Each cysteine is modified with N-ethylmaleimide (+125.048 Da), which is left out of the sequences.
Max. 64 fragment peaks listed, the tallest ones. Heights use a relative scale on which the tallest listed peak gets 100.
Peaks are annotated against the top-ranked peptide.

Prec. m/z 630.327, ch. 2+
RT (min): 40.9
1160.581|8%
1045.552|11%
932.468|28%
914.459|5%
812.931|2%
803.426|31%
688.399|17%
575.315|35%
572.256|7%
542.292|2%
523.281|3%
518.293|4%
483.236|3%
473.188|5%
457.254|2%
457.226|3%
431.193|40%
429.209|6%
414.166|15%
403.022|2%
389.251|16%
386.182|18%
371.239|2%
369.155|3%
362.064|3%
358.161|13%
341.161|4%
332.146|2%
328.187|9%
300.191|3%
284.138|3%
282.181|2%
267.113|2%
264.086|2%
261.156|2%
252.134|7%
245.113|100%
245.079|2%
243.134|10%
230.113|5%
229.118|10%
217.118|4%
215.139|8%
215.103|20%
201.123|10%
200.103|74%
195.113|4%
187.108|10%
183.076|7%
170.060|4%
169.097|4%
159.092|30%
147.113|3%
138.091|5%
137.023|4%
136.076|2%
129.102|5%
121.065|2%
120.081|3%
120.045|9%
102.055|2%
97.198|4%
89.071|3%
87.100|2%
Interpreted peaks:
  102.055 E immonium
  129.102 y1-H2O
  147.113 y1
  187.108 a2
  215.103 b2
  300.191 a3
  328.187 b3
  358.161 int. DIE
  371.239 y2-H2O
  389.251 y2
  429.209 int. GEK[GG]
  457.226 b4
  473.188 int. DIED
  518.293 y3
  523.281 y8++
  542.292 int. IGEK[GG]
  572.256 b5
  575.315 y4
  688.399 y5
  803.426 y6
  914.459 y7-H2O
  932.468 y7
  1045.552 y8
  1160.581 y9
Candidates, best first: {"VDIEDIGEK[GG]K": "almost certain, 98%"}
Modified residues: a diglycine remnant of ubiquitin on K9 | Calculated monoisotopic mass: 1258.6405 Da | Bonds covered: 9 of 9 | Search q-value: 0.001 | Peptide ends: one end was not made by the enzyme

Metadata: This sample is of Caenorhabditis elegans origin. Study of how proteasome loss changes ubiquitinated peptides in young adult Caenorhabditis elegans. Day-5 adult worms were fed control vector RNAi or rpn-6 RNAi, and diGly-modified peptides were enriched and quantified label-free. Sample conditions: material: whole worms; genotype: wild type; time: day 5 of adulthood; extract: diGly (K-ε-GG) peptide enrichment; treatment: rpn-6 RNAi. Proteins were subjected to digestion with trypsin. Instrument: Q Exactive HF; fragmentation: HCD.